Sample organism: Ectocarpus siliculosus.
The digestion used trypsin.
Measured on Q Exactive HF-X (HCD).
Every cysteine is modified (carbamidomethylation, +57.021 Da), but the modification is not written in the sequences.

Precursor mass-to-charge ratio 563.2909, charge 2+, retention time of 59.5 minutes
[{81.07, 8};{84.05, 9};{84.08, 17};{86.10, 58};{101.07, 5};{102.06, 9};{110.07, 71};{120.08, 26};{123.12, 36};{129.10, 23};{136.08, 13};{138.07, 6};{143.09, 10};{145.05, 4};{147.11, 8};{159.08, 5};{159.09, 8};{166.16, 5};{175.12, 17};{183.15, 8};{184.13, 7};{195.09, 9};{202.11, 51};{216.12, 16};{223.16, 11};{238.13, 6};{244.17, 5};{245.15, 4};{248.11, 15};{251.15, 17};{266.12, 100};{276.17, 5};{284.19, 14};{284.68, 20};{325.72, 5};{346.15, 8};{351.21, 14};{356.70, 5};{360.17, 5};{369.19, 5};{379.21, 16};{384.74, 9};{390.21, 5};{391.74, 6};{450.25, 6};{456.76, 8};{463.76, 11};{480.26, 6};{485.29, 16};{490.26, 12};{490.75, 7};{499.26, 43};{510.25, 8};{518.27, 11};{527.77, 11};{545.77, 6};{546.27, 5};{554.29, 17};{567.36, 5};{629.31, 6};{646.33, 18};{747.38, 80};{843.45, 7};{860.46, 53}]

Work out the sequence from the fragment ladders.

The neutral mass of the precursor (m/z 563.2909, 2+) is 1124.567 Da.

The y ladder begins at 19.018 (water plus a proton) and is read from the C-terminus:
y1 175.12: +156.10 = R
y2 276.17: +101.05 = T
y3 390.21: +114.04 = N
y4 518.27: +128.06 = Q
y5 646.33: +128.06 = Q
y6 747.38: +101.05 = T
y7 860.46: +113.08 = L/I
Mass difference, last y ion to MH+: 265.11 = a gap consistent with H + Q

b series (read from the N-terminus; start 1.007, a proton):
b? 266.12: +265.11 = a gap consistent with H + Q
b? 379.21: +113.09 = L/I
b? 480.26: +101.05 = T

Putting the steps together: [265.11]LTQQNTR. This is not a full sequence. L is written for L/I.

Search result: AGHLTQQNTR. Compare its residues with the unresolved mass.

265.11 Da is AGH, whose residues add up to 265.117.
The whole peptide comes to 1124.569 Da, against 1124.567 measured.

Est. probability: 0.99
What each peak is: Imm-Q-17 84.05 | Imm-L/I 86.10 | a2 101.07 | Imm-H 110.07 | y1 175.12 | int(GH) 195.09 | int(HL-28) 223.16 | a3 238.13 | b3-18 248.11 | int(HL) 251.15 | b3 266.12 | y2 276.17 | a4 351.21 | b4 379.21 | y3 390.21 | b5 480.26 | y8-18^2+ 490.26 | y8-17^2+ 490.75 | y8^2+ 499.26 | y4 518.27 | y9^2+ 527.77 | parent-18^2+ 554.29 | y5 646.33 | y6 747.38 | y7 860.46